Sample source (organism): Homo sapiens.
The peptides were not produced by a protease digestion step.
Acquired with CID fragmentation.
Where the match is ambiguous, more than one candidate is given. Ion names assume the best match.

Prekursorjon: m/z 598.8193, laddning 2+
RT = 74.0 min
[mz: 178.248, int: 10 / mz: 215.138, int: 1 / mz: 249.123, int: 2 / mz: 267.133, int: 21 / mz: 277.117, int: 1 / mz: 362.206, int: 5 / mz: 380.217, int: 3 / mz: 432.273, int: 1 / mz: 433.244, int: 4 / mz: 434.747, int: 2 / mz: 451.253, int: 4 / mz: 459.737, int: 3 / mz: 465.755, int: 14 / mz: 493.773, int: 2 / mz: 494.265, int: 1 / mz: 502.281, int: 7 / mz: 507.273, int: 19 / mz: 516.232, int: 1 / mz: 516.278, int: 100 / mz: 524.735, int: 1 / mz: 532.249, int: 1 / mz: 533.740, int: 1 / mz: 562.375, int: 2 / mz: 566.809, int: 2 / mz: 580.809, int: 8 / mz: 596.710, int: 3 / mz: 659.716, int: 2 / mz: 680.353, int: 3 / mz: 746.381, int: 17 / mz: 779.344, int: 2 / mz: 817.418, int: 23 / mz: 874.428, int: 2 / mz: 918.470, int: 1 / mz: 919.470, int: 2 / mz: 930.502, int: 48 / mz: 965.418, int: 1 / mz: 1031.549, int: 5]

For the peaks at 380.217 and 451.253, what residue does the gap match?
Measured gap 71.036 versus residue mass 71.037: a match to alanine (A).

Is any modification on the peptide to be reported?
Nope.

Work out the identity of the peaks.
y2 +TF (267.133), y3 +L (380.217), y4 +A (451.253), b4 (532.249), b6 +TI (746.381), b7 +A (817.418), b8 +L (930.502), b8++ (465.755), b9 +T (1031.549), b9++ (516.278), y2-H2O (249.123), y3-H2O (362.206), y4-H2O (433.244), b9-H2O++ (507.273), TI internal (215.138)

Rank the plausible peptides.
{"RYPDTIALTF": "99%"}

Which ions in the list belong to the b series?
b4, b6, b7, b8 and b9.

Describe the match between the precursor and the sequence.
The error is +0.3 ppm relative to the theoretical m/z of 598.8191.

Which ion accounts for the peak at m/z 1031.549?
The ion observed at m/z 1031.549 is b9. It represents the first 9 residues (RYPDTIALT), charge 1+.